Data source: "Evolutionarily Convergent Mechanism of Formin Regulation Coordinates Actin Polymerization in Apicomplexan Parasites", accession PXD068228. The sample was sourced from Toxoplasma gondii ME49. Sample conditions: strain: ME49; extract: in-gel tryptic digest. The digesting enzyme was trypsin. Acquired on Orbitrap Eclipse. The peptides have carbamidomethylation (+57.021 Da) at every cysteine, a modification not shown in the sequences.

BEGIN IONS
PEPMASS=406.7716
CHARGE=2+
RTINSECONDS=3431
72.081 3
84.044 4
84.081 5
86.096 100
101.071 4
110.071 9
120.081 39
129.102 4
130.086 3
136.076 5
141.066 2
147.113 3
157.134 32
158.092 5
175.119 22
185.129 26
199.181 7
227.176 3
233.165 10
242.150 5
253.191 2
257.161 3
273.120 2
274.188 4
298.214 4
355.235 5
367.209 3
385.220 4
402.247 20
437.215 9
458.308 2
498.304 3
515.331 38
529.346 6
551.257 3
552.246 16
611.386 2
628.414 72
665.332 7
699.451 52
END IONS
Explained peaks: y1 +R (175.119), y4 +LGL (458.308), y5 +A (529.346), y6 +V (628.414), y7 +A (699.451), b2 +IA (185.129), b4 +VA (355.235), y1-NH3 (158.092), y6-NH3 (611.386), a2 (157.134), internal AVA (242.150), V immonium (72.081), L/I immonium (86.096)
Assignment: IAVALGLR
P(correct): 99%
PTMs: none
Monoisotopic mass: 811.5280 Da
Precursor mass error: +0.8 ppm
Explained intensity: 61%
Backbone bonds with an ion: 5 of 7
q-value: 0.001
From protein: Uncharacterized protein (TGME49_261650, S8F7Q9)
Position in protein: 921-928
Organism: Toxoplasma gondii
Observed mass: 811.529 Da
Stretches of unproven order: L5-L7